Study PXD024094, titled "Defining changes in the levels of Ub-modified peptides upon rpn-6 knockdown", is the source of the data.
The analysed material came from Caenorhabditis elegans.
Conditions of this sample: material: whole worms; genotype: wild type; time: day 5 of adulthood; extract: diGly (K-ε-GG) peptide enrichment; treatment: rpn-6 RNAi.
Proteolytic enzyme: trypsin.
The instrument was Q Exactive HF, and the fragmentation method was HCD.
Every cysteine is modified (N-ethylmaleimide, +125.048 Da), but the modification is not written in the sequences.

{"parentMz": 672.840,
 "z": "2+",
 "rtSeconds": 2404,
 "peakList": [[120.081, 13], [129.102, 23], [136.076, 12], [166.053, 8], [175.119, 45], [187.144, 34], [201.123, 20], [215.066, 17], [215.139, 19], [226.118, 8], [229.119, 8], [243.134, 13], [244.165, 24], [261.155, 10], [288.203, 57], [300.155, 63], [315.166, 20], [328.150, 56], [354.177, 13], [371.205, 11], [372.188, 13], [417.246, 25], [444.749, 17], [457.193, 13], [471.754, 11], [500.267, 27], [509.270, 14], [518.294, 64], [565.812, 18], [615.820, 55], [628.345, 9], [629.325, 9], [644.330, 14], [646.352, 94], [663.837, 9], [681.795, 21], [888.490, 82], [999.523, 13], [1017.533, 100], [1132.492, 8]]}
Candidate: [Acetyl]-GDIEK[GG]QTEIR
Probability: 0.99
Mods: acetylation on the N-terminus and a diglycine remnant of ubiquitin on K5 | Molecular formula: C55H93N17O22 | Monoisotopic mass: 1343.6681 Da | Backbone bonds with an ion: 8 of 9 | Precursor neutral mass: 1343.665 Da | Residues the ladder does not order: G1-D2
Peak labels:
175.119 → y(1)
201.123 → int DI-CO
215.066 → b(2)
215.139 → int IE-CO
229.119 → int DI
243.134 → int IE
288.203 → y(2)
300.155 → a(3)
315.166 → y(5)-NH3++
328.150 → b(3)
354.177 → int EK[GG]-H2O
371.205 → int K[GG]Q
372.188 → int EK[GG]
417.246 → y(3)
444.749 → y(6)++
457.193 → b(4)
500.267 → y(7)-H2O++
509.270 → y(7)++
518.294 → y(4)
565.812 → y(8)++
628.345 → y(5)-H2O
629.325 → y(5)-NH3
646.352 → y(5)
663.837 → parent-H2O++
888.490 → y(6)
999.523 → y(7)-H2O
1017.533 → y(7)